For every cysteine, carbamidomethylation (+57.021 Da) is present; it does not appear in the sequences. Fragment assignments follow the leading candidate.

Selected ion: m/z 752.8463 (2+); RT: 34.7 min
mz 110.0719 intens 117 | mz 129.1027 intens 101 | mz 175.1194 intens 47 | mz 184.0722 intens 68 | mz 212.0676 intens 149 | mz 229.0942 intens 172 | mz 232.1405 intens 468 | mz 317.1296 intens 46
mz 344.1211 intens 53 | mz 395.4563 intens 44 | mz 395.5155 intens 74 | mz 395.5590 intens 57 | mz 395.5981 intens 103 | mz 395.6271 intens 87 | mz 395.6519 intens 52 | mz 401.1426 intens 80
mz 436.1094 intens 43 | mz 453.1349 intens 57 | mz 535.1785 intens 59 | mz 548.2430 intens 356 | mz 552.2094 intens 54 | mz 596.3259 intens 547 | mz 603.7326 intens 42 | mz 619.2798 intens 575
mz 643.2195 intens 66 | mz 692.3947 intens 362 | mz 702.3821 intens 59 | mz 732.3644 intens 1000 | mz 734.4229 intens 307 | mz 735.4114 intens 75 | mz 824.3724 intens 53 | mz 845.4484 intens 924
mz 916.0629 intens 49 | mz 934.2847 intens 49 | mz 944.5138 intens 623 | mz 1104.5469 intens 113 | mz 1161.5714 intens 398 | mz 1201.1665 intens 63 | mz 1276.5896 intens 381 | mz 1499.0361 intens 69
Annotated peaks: y7 = 732.3644, y8 = 845.4484, y9 = 944.5138, y6 = 619.2798, y2 = 232.1405, y11 = 1161.5714, y12 = 1276.5896, y5 = 548.2430, b2 = 229.0942, b2-NH3 = 212.0676, y10 = 1104.5469, b4 = 401.1426, b6-NH3 = 643.2195, b3 = 344.1211, y1 = 175.1194, internal-GCV = 317.1296
Match: NNDGCVILASNDGR (0.99)
Molecular formula: C58H97N21O24S; Precursor error: +3.0 ppm; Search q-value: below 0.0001; Order taken from the database: S10-D12

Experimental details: organism=Schistosoma mansoni. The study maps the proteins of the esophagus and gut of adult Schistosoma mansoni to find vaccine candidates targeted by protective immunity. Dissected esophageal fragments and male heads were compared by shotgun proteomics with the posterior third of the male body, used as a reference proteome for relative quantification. Sample conditions: material: esophageal fragment; time: adult, 45 days after mouse infection. Proteins were subjected to digestion with trypsin.